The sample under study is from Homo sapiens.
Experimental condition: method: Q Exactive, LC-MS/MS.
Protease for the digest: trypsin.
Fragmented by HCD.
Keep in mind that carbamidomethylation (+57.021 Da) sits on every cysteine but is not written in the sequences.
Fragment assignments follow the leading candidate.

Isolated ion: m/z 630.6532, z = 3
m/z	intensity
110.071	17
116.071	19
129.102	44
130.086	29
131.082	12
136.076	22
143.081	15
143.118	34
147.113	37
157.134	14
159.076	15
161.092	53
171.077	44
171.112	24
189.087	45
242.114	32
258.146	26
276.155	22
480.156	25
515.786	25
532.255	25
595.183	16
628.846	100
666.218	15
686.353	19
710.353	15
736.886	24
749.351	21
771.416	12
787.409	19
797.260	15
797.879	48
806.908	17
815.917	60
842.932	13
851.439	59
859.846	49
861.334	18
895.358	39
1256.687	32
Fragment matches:
* 147.113 = y1
* 276.155 = y2
* 1256.687 = y11
* 628.846 = y11++
* 686.353 = y12++
* 736.886 = y13++
* 787.409 = y14++
* 815.917 = y15++
* 851.439 = y16++
* 189.087 = b2
* 129.102 = y1-H2O
* 130.086 = y1-NH3
* 258.146 = y2-H2O
* 806.908 = y15-H2O++
* 842.932 = y16-NH3++
* 171.077 = b2-H2O
* 242.114 = b3-H2O
* 161.092 = a2
* 131.082 = SA-CO internal
* 159.076 = SA internal
Proposed sequence: TSAGTTDPEEATRLLAEK
P(correct): 0.90
Mods: none; Formula: C78H132N22O32; Monoisotopic mass: 1888.9378 Da; Mass error: -0.0 ppm; Order taken from the database: T1-S2, P8-A16